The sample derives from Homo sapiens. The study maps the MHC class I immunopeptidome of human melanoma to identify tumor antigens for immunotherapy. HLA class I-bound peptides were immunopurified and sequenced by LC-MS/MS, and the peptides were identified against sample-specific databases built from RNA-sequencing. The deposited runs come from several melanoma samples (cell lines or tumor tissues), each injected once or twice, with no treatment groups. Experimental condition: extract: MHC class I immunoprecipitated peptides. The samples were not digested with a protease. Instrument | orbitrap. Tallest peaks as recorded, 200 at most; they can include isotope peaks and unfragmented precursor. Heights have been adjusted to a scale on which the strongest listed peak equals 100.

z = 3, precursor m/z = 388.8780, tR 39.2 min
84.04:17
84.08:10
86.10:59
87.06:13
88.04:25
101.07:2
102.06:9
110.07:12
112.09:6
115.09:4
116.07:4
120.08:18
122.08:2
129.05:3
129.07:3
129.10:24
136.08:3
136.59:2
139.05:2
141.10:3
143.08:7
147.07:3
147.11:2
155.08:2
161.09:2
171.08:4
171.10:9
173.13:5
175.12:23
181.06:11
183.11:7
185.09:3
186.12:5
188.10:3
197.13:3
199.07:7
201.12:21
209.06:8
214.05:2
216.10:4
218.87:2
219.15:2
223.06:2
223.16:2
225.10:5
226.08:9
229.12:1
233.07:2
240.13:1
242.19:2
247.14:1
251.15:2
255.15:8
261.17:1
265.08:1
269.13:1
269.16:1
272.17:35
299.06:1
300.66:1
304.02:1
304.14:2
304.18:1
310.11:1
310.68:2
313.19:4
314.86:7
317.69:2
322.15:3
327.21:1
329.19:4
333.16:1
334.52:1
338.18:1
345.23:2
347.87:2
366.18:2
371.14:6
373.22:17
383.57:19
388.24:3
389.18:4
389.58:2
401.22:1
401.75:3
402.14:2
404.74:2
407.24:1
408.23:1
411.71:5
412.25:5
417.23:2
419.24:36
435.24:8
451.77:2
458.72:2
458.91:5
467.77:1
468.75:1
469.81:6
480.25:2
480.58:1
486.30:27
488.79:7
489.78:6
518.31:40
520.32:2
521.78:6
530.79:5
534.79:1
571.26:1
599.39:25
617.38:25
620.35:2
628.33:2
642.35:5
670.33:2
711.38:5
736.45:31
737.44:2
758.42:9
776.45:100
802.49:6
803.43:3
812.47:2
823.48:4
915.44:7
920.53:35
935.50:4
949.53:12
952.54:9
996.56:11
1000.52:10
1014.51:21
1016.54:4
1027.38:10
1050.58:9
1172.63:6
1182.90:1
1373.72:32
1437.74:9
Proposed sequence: NTM[Oxidation]GKVVFPR 0.99
Elemental formula: C51H85N15O14S
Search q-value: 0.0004
Protein: Semaphorin-6A (SEMA6A, Q9H2E6)
Measured neutral mass: 1163.612 Da
Peaks accounted for: 84.08 is immonium K-NH3 | 87.06 is a1+ | 112.09 is immonium R-NH3 | 120.08 is immonium F | 136.59 is y2++ | 175.12 is y1+ | 188.10 is a2+ | 199.07 is b2-NH3+ | 216.10 is b2+ | 255.15 is y2-NH3+ | 272.17 is y2+ | 333.16 is internal-M[Oxidation]GK | 401.75 is y7++ | 402.14 is b4-H2O+ | 419.24 is y3+ | 518.31 is y4+ | 617.38 is y5+ | 802.49 is y7+ | 949.53 is y8+ | 1050.58 is y9+